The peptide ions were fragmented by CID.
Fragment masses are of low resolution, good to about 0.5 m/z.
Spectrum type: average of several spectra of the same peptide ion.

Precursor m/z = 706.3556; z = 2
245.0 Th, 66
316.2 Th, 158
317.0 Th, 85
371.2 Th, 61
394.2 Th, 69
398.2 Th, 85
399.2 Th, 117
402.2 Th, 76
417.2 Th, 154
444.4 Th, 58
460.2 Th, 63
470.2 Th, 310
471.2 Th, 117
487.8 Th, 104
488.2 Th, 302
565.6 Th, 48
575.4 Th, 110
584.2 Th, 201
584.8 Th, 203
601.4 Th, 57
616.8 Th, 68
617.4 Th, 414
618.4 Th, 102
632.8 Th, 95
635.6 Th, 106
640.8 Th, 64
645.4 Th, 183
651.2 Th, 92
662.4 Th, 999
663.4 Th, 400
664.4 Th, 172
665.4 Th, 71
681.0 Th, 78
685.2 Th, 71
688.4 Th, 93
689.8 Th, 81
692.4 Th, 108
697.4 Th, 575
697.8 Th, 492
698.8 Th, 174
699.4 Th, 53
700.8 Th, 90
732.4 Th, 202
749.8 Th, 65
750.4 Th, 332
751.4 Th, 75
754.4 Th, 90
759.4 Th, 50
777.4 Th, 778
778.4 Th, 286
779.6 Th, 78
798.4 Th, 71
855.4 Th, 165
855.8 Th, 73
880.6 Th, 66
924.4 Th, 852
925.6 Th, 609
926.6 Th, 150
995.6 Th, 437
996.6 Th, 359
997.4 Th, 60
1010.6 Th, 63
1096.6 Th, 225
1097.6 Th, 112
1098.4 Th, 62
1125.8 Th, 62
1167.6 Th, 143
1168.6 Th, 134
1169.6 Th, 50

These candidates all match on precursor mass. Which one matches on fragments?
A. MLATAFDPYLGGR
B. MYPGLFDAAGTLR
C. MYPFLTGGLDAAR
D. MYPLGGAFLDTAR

A, which is MLATAFDPYLGGR.

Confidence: secure
Peak labels: {"b3": 316.2, "b4-H2O": 399.2, "y4": 402.2, "b4": 417.2, "a5": 460.2, "b5-H2O": 470.2, "b5-H2O iso1": 471.2, "b5": 488.2, "b6-H2O": 617.4, "b6-H2O iso1": 618.4, "y12(2+)": 640.8, "y6-NH3": 645.4, "y6": 662.4, "y6 iso1": 663.4, "p-H2O(2+)": 697.4, "b7-H2O": 732.4, "b7": 750.4, "b7 iso1": 751.4, "y7-H2O": 759.4, "y7": 777.4, "y7 iso1": 778.4, "y8": 924.4, "y8 iso1": 925.6, "y9": 995.6, "b9": 1010.6, "y10": 1096.6, "y10 iso1": 1097.6, "y11": 1167.6}